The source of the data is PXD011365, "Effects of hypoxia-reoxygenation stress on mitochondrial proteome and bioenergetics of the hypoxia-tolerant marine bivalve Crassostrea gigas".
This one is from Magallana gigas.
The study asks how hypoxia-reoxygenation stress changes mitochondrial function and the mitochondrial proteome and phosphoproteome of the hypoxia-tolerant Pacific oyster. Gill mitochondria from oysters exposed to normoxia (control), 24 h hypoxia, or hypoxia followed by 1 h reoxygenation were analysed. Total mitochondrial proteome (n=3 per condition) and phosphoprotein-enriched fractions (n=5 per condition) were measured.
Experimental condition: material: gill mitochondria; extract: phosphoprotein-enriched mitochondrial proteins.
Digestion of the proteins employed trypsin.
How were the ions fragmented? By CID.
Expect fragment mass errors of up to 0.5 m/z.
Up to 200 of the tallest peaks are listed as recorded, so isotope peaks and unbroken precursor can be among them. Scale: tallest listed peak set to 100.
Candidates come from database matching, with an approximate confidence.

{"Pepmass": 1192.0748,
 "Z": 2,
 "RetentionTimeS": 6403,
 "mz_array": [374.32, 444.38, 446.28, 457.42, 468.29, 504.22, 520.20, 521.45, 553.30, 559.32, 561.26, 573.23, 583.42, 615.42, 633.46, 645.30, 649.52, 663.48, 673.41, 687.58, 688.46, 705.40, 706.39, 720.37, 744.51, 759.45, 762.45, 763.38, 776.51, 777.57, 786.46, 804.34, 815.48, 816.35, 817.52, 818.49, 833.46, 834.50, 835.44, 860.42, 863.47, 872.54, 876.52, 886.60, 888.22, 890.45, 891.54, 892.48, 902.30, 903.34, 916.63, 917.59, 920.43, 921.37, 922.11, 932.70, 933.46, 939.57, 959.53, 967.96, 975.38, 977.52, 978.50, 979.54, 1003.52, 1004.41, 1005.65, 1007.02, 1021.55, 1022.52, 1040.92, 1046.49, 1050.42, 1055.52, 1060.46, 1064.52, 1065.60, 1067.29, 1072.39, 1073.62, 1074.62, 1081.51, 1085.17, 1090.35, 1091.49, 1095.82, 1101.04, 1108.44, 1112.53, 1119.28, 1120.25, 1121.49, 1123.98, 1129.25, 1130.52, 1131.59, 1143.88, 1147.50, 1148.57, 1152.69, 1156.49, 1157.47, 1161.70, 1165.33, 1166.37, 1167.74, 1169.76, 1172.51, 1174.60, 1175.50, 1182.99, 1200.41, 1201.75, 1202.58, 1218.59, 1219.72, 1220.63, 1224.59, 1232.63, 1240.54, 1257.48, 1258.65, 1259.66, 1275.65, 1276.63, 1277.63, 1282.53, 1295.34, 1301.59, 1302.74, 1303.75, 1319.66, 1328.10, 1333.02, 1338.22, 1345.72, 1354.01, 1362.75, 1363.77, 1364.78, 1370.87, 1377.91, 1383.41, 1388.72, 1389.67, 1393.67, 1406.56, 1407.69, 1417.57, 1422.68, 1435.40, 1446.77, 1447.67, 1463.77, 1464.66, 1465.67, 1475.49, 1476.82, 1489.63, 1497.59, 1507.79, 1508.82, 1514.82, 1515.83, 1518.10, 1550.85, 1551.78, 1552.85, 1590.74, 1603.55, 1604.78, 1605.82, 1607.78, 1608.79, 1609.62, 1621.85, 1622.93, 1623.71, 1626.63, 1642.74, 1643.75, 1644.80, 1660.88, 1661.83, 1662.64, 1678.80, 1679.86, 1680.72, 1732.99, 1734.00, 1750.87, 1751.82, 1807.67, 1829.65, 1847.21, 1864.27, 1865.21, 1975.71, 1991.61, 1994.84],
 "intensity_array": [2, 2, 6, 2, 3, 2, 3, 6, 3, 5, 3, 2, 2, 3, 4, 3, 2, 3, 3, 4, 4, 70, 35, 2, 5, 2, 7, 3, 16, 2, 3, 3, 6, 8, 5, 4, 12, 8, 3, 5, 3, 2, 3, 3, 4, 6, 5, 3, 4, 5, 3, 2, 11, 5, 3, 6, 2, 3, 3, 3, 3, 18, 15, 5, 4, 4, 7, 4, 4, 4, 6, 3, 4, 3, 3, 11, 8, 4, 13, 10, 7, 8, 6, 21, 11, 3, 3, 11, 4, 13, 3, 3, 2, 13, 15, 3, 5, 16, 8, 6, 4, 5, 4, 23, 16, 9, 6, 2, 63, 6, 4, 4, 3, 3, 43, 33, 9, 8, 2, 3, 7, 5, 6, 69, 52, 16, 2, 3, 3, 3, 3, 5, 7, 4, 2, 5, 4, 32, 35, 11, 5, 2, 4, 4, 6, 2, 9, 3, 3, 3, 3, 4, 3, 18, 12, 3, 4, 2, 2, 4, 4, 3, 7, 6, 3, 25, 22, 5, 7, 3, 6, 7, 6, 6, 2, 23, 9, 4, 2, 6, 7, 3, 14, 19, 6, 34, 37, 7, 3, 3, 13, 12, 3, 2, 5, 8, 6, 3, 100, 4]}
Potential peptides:
1. GEVSFIEASTSGPGSSNAPSFNIK | very strong
Mods: none; Formula: C103H159N27O38; Monoisotopic mass: 2382.1339 Da; Precursor mass error: +0.5 ppm; Explained intensity: 50%; Bonds covered: 14 of 23; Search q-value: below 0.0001; Order taken from the database: G1-F5, P13-G14, P19-F21, N22-K24
Peaks accounted for: [(705.40, "y6"), (1275.65, "y13"), (1276.63, "y13 isotope"), (1218.59, "y12"), (1679.86, "b18 isotope"), (706.39, "y6 isotope"), (1363.77, "y14 isotope"), (1678.80, "b18"), (1219.72, "y12 isotope"), (1362.75, "y14"), (1550.85, "y16"), (1621.85, "y17"), (1551.78, "y16 isotope"), (1661.83, "b18-NH3"), (1463.77, "y15"), (977.52, "y9"), (1147.50, "b12-H2O"), (776.51, "y7"), (1660.88, "b18-H2O"), (1750.87, "y18"), (1751.82, "y18 isotope"), (1464.66, "y15 isotope"), (833.46, "b8"), (1108.44, "b11"), (1064.52, "y10"), (920.43, "b9"), (1406.56, "b15"), (1622.93, "y17 isotope"), (1148.57, "b12-H2O isotope"), (1065.60, "y10 isotope"), (834.50, "b8 isotope"), (762.45, "b7"), (1590.74, "b17-NH3"), (1605.82, "y17-NH3 isotope"), (1662.64, "b18-NH3 isotope"), (1607.78, "b17"), (1604.78, "y17-NH3"), (1608.79, "b17 isotope"), (815.48, "b8-H2O"), (890.45, "y8"), (921.37, "b9 isotope"), (1345.72, "y14-NH3"), (1319.66, "b14"), (1388.72, "b15-H2O"), (1446.77, "y15-NH3"), (633.46, "b6"), (1003.52, "b10-H2O"), (1021.55, "b10"), (1447.67, "y15-NH3 isotope"), (959.53, "y9-H2O"), (520.20, "b5"), (615.42, "b6-H2O"), (763.38, "b7 isotope"), (1407.69, "b15 isotope"), (759.45, "y7-NH3"), (777.57, "y7 isotope"), (872.54, "y8-H2O"), (374.32, "y3")]